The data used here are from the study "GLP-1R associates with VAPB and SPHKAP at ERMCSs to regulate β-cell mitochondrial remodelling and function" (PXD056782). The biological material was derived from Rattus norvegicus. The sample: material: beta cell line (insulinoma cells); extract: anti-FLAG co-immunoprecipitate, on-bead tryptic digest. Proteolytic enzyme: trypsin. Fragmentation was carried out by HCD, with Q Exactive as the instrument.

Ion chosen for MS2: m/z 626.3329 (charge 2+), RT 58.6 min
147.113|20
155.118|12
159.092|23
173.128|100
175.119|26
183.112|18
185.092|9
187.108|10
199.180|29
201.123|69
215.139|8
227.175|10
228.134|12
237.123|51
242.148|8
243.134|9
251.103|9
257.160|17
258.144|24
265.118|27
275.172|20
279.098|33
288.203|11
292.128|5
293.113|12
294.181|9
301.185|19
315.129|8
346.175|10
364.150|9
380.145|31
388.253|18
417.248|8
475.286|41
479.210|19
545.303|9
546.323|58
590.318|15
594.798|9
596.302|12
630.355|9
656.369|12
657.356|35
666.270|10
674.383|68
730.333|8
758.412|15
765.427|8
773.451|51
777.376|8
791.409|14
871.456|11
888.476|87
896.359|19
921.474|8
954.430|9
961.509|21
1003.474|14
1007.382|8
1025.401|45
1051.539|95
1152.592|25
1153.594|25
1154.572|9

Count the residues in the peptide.
11 residues long.

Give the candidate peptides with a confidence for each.
VTYDVQASLQK, probability 0.99

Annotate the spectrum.
  147.113 y1+
  275.172 y2+
  388.253 y3+
  475.286 y4+
  546.323 y5+
  674.383 y6+
  773.451 y7+
  888.476 y8+
  1051.539 y9+
  1152.592 y10+
  201.123 b2+
  479.210 b4+
  777.376 b7+
  257.160 y2-H2O+
  258.144 y2-NH3+
  656.369 y6-H2O+
  657.356 y6-NH3+
  871.456 y8-NH3+
  183.112 b2-H2O+
  346.175 b3-H2O+
  173.128 a2+
  228.134 int. VQ
  237.123 int. TY-CO
  242.148 int. LQ
  251.103 int. YD-CO
  265.118 int. TY
  279.098 int. YD
  380.145 int. TYD
  1153.594 y10+ 13C

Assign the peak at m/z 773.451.
Peak at m/z 773.451, assigned y7+: the last 7 residues (VQASLQK), charge 1+.

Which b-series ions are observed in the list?
b2, b4 and b7.

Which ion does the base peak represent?
The ion a2+ gives the peak at m/z 173.128; it corresponds to the first 2 residues (VT), charge 1+, minus CO.

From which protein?
AP-3 complex subunit delta-1 (Ap3d1, F7F0K5), residues 984 to 994.